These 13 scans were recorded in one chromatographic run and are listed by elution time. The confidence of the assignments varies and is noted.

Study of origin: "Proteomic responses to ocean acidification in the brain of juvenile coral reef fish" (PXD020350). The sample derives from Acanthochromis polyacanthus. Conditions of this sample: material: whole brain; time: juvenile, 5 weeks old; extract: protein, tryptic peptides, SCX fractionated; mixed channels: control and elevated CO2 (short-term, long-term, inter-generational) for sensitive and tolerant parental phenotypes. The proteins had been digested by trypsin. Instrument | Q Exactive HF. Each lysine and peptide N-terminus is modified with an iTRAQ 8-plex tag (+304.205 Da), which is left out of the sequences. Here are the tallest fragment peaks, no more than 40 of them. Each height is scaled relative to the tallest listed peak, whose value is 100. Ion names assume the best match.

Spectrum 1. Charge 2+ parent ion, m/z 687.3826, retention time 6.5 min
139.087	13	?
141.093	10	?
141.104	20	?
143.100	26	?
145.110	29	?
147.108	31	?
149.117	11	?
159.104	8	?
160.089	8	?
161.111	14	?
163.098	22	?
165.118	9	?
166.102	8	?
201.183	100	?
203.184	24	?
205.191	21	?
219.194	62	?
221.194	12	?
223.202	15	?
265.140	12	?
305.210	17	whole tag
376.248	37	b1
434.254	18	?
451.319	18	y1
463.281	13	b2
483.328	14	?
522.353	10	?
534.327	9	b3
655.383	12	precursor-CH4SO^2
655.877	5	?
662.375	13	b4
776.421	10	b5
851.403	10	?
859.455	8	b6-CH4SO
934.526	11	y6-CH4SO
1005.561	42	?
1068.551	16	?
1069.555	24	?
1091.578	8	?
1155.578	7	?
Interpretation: ASAQNM[+15.9949]K (confidence 0.90)
Formula: C43[13C]14H100N16[15N]2O18S; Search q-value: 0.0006

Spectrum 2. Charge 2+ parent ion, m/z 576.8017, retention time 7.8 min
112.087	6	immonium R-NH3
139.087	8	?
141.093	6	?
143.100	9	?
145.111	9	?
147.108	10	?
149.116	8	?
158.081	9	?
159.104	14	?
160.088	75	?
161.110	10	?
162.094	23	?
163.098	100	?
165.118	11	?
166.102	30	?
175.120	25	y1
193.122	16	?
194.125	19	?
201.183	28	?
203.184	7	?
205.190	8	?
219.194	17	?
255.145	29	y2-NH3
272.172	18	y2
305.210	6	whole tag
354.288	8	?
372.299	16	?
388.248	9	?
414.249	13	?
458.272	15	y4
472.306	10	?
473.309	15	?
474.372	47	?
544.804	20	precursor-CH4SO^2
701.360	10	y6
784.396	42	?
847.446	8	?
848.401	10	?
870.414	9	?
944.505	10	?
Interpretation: M[+15.9949]NESVPR (confidence 0.90)
Formula: C40[13C]7H81N14[15N]O16S; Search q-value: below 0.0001

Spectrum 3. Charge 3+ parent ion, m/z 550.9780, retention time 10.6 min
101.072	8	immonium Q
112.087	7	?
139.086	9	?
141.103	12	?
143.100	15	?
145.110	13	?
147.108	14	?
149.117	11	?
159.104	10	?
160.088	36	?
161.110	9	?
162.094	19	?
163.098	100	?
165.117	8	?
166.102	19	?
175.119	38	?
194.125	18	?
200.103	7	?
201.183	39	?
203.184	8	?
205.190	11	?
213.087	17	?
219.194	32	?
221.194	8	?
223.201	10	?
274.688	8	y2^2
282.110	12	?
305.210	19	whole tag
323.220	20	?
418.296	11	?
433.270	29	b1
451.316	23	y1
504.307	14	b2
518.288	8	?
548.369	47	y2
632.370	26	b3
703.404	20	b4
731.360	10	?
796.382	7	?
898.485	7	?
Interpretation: QAQAPDSTPK (confidence 0.99)
Formula: C57[13C]14H119N19[15N]2O23; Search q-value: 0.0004

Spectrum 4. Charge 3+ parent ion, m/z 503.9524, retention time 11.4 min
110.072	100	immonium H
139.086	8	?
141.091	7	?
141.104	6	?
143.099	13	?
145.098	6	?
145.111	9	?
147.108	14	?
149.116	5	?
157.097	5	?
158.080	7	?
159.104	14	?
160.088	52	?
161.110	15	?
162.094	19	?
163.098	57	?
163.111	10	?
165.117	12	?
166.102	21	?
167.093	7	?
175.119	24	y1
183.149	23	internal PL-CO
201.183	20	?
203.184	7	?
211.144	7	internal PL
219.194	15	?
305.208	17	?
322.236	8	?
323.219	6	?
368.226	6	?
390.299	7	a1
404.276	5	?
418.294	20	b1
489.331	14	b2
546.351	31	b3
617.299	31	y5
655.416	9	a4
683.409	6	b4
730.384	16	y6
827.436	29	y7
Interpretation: IAGHPLAQNER (confidence 0.99)
Formula: C58[13C]7H108N21[15N]O19; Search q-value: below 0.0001

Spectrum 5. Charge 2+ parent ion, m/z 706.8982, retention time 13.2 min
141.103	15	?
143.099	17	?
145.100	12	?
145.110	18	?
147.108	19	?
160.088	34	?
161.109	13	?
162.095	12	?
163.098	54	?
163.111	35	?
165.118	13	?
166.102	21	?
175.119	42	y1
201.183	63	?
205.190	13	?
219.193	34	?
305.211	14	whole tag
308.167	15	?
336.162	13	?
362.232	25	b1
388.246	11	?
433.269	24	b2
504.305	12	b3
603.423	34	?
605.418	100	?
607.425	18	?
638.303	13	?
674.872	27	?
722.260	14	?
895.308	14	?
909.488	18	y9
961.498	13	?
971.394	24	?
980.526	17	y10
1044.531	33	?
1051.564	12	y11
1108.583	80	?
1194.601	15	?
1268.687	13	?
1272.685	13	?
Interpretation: GAAGPQGLQGPR (confidence 0.90)
Formula: C53[13C]7H101N20[15N]O18; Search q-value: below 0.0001

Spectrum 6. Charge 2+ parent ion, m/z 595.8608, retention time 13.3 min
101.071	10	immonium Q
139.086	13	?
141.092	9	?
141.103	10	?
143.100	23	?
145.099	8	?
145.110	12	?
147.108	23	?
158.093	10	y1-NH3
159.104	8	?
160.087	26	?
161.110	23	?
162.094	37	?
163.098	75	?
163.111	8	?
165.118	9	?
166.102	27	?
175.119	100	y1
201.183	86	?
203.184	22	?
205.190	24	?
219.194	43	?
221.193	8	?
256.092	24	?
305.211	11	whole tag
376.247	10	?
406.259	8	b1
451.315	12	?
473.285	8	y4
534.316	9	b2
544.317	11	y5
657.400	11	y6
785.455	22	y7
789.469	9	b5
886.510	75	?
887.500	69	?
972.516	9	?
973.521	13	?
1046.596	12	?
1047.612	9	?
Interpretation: TQIAAVQR (confidence 0.99)
Formula: C44[13C]7H91N16[15N]O15; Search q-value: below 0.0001

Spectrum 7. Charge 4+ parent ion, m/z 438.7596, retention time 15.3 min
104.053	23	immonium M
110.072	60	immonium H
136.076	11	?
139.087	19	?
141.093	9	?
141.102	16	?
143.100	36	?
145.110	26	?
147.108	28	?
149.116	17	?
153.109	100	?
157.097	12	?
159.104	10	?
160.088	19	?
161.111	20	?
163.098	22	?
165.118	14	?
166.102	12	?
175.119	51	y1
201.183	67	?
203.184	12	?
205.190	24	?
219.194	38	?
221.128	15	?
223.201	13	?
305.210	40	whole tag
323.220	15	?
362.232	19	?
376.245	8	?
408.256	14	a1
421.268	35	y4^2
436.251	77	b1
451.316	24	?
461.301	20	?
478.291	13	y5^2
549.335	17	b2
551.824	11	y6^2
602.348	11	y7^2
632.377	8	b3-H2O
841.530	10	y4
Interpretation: MLTFNPHKR (confidence 0.99)
Formula: C65[13C]14H130N22[15N]2O18S; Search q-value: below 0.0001

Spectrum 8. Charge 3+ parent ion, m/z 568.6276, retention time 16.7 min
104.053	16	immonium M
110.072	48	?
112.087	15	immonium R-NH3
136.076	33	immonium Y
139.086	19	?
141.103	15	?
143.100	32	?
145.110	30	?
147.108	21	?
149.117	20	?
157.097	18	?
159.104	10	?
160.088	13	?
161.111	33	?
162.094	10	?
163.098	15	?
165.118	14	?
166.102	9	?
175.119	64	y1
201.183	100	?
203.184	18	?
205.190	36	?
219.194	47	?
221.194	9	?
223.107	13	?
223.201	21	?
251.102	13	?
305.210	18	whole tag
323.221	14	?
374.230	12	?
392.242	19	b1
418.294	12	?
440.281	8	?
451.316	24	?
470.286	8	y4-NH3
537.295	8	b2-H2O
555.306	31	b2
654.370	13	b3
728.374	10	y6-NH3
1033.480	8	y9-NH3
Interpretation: SYVSSMEEGVRR (confidence 0.90)
Formula: C64[13C]7H118N21[15N]O24S; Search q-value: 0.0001

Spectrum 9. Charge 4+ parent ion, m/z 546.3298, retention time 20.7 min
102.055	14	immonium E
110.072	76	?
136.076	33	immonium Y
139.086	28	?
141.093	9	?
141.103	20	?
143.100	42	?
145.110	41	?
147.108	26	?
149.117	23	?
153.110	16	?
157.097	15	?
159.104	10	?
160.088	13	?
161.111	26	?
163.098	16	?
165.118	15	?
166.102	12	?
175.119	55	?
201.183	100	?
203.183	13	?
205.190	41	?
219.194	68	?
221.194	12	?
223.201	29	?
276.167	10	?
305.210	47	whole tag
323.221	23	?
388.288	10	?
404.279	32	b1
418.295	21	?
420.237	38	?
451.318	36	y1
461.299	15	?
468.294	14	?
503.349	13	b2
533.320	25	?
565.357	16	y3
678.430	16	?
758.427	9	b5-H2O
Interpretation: VVEGSFVYKGGK (confidence 0.90)
Formula: C80[13C]21H164N23[15N]3O26; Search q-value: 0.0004

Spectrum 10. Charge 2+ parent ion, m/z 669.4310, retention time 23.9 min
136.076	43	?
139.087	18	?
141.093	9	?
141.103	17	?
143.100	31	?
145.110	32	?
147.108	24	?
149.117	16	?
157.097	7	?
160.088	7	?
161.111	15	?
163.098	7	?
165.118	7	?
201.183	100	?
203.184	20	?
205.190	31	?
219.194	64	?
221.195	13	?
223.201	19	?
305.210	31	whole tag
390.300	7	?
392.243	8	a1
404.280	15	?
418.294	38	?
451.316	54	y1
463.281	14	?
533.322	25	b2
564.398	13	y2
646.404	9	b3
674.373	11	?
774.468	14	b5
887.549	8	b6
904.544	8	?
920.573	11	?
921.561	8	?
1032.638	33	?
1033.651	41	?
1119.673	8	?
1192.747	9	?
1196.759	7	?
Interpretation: DLLGALK (confidence 0.45); or LDLGALK (confidence 0.45)
These differ by one swap of neighbours.

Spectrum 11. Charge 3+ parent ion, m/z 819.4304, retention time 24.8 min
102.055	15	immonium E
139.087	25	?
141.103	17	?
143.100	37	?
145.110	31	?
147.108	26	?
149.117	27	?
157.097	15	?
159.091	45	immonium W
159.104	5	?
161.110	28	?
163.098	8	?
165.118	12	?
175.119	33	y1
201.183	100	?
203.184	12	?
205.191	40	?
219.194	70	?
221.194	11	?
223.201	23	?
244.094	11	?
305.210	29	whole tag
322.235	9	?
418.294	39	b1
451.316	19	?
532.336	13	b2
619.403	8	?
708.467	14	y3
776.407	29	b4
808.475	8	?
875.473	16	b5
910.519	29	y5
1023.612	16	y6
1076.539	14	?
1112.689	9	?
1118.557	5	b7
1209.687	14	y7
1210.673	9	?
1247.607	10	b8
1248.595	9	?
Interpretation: LNEDVNEEWISDKTR (confidence 0.99)
Formula: C92[13C]14H170N28[15N]2O36; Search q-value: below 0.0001

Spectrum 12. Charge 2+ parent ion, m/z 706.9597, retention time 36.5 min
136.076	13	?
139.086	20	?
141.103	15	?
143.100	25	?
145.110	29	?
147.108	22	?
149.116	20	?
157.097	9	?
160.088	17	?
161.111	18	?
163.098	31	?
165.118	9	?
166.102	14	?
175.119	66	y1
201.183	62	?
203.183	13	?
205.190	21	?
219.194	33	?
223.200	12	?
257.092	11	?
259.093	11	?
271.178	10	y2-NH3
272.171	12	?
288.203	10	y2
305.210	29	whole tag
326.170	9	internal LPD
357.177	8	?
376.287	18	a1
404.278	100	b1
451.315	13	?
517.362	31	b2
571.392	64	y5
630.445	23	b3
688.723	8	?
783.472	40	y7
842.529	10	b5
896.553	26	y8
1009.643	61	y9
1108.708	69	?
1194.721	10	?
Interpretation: VILPDLAVLR (confidence 0.99)
Formula: C59[13C]7H117N16[15N]O16; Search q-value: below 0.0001

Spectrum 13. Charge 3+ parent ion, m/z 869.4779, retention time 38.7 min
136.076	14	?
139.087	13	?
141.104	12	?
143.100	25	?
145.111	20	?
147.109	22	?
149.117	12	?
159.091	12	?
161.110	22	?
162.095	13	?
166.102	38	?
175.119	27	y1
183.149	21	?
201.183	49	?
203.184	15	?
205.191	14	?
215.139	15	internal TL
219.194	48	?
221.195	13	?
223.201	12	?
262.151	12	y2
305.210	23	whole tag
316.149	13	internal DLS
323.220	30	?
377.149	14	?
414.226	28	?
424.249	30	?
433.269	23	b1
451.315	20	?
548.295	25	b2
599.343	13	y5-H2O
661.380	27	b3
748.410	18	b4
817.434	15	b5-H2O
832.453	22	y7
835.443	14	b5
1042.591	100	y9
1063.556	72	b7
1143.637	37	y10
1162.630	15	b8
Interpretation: QDLSSLDVSTLTPLSQEIISR (confidence 0.99)
Formula: C105[13C]7H192N29[15N]O40; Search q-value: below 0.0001